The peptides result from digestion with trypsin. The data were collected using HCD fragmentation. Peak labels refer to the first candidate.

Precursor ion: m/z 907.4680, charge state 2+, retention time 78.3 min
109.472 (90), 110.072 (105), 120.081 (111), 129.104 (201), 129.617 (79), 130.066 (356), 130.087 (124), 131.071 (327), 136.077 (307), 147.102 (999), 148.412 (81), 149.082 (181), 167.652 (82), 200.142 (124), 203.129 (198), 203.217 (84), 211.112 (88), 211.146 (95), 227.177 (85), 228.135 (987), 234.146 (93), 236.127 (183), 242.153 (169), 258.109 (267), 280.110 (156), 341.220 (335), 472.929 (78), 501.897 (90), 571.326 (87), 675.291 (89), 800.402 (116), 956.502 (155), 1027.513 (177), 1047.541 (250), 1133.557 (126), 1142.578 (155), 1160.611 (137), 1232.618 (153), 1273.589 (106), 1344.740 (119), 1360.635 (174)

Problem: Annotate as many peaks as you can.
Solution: 234.146 y2, 800.402 y7, 956.502 y9, 1027.513 y10, 1273.589 y12, 1360.635 y13, 228.135 b2, 341.220 b3, 129.104 y1-H2O, 130.087 y1-NH3, 211.112 b2-NH3, 200.142 a2, 120.081 F immonium

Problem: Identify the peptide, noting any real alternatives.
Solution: INILSMDAGVSNFAFSK
How sure: confident, 99%